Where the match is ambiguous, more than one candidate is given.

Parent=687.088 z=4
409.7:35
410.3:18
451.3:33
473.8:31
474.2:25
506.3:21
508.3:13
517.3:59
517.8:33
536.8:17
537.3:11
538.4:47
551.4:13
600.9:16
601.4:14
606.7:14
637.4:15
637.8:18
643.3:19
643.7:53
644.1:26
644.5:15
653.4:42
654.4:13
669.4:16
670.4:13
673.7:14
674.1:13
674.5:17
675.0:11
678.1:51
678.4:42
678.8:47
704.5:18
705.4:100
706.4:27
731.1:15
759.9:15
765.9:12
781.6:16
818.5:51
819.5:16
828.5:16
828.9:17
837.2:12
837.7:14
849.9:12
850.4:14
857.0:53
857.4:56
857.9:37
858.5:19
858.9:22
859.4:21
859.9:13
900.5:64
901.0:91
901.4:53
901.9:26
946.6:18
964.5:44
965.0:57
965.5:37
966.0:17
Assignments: 451.3 (y(1)); 538.4 (y(2)); 653.4 (y(3)); 828.5 (y(12)(2+)); 857.0 (y(13)(2+)); 900.5 (y(14)(2+)); 964.5 (y(15)(2+)); 705.4 (b(4)); 946.6 (b(6)); 818.5 (b(5) or b(13)(2+)); 654.4 (y(3) 13C); 706.4 (b(4) 13C)
Proposed peptide: (+304.21)-VDN(+0.98)ALQSGNSQESVTEQDSK(+304.21) - more likely than not; (+304.21)-VDNALQ(+0.98)SGNSQESVTEQDSK(+304.21) - less likely
Positional isomers that this scan does not fully resolve.

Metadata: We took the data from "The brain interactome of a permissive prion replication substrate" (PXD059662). The sample derives from Mus musculus. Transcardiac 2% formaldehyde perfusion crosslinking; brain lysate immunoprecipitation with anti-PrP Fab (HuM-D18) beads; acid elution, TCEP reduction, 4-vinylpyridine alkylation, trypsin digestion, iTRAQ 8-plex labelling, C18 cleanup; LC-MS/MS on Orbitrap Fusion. The proteins underwent trypsin digestion. Instrument and fragmentation method: Orbitrap Fusion, CID. Expect fragment mass errors of up to 0.5 m/z.